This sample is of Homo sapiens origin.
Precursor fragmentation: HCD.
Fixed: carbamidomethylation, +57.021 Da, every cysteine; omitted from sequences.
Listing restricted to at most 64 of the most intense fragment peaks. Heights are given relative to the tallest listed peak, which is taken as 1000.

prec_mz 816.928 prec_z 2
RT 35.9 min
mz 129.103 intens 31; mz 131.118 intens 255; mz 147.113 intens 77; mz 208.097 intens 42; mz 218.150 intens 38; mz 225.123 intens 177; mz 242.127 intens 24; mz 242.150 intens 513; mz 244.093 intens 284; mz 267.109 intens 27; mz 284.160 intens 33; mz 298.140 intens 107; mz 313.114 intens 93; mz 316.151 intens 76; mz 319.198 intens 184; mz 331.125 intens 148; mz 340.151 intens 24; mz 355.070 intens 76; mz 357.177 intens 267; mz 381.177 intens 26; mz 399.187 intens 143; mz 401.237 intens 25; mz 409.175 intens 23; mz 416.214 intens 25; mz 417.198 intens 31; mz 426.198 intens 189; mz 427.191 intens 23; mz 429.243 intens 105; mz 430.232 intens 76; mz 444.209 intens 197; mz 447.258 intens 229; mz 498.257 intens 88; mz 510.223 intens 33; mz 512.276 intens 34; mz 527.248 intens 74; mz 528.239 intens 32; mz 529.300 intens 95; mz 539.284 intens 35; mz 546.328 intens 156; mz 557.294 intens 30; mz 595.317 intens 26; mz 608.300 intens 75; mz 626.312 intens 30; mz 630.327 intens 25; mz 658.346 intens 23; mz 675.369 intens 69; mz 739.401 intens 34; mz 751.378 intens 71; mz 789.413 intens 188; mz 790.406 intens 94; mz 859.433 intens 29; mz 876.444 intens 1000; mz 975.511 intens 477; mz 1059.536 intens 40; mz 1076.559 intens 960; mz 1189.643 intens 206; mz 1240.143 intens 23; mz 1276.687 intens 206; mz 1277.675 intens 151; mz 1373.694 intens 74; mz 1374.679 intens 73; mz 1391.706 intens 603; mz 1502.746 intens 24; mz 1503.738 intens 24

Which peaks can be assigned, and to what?
* 147.113 = y1 +K
* 218.150 = y2 +A
* 319.198 = y3 +T
* 447.258 = y4 +Q
* 546.328 = y5 +V
* 675.369 = y6 +E
* 789.413 = y7 +N
* 876.444 = y8 +S
* 975.511 = y9 +V
* 1076.559 = y10 +T
* 1189.643 = y11 +L
* 1276.687 = y12 +S
* 1391.706 = y13 +D
* 242.150 = b2 +IQ
* 357.177 = b3 +D
* 444.209 = b4 +S
* 557.294 = b5 +L
* 658.346 = b6 +T
* 129.103 = y1-H2O
* 429.243 = y4-H2O
* 430.232 = y4-NH3
* 529.300 = y5-NH3
* 1059.536 = y10-NH3
* 630.327 = y12-NH3^2+
* 1373.694 = y13-H2O
* 1374.679 = y13-NH3
* 1502.746 = y14-NH3
* 751.378 = y14-H2O^2+
* 225.123 = b2-NH3
* 340.151 = b3-NH3
* 426.198 = b4-H2O
* 539.284 = b5-H2O
* 739.401 = b7-H2O
* 416.214 = a4
* 244.093 = int(QD)
* 298.140 = int(DSL-H2O)
* 313.114 = int(QDS-H2O)
* 316.151 = int(DSL)
* 331.125 = int(QDS)
* 401.237 = int(SLTV)
* 417.198 = int(DSLT)
* 1503.738 = y14-NH3 isotope

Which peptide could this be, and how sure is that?
IQDSLTVSNEVQTAK
Certainty: 99%

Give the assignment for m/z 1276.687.
The signal at m/z 1276.687 corresponds to y12, namely the last 12 residues (SLTVSNEVQTAK), charge 1+.

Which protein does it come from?
F-actin-capping protein subunit alpha-2 (CAPZA2, P47755), residues 212 to 226.